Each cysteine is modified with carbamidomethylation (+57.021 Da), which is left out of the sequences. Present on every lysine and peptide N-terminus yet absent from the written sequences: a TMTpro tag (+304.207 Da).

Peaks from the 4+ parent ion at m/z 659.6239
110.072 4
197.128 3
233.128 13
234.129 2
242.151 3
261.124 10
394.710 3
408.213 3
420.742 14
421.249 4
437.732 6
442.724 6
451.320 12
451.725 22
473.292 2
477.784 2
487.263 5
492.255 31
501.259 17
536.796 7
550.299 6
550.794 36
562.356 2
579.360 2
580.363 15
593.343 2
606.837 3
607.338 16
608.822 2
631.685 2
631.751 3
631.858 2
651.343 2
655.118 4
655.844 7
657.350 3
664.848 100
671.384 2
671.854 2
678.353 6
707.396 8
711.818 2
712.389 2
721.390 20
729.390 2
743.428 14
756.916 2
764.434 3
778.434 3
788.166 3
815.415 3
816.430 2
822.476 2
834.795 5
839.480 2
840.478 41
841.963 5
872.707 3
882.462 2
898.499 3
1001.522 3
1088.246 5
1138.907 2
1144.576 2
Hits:
- NMGAHSVVLDLLQIPYEK	very high
Mods: only the fixed ones; Elemental formula: C107[13C]14H197N25[15N]4O33S; Cleavages seen: 14 of 17; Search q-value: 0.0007; Protein: Inositol 1,4,5-trisphosphate-gated calcium channel ITPR2 (ITPR2, Q14571); Organism: Homo sapiens
Ions assigned: 110.072 -> immonium H; 233.128 -> PY-CO internal; 234.129 -> PY-CO internal M+1; 242.151 -> LQ internal; 261.124 -> PY internal; 408.213 -> b5++; 420.742 -> y4++; 442.724 -> b6-H2O++; 451.320 -> y1; 451.725 -> b6++; 492.255 -> b7-H2O++; 501.259 -> b7++; 550.299 -> b2; 550.794 -> b8++; 562.356 -> y2-H2O; 580.363 -> y2; 607.338 -> b9++; 655.118 -> parent-H2O++++; 655.844 -> b10-H2O++; 664.848 -> b10++; 678.353 -> b4; 712.389 -> b11-H2O++; 721.390 -> b11++; 743.428 -> y3; 815.415 -> b5; 822.476 -> y4-H2O; 840.478 -> y4; 841.963 -> b13++; 898.499 -> b14++; 1001.522 -> b7

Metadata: Sample from Homo sapiens. Sample details: run type: fraction series; material: spinal cord tissue; extract: high-pH reversed-phase peptide fraction; fraction: 24. For digestion, trypsin was used. The peptide ions were fragmented by HCD; the mass spectrometer was Orbitrap Astral.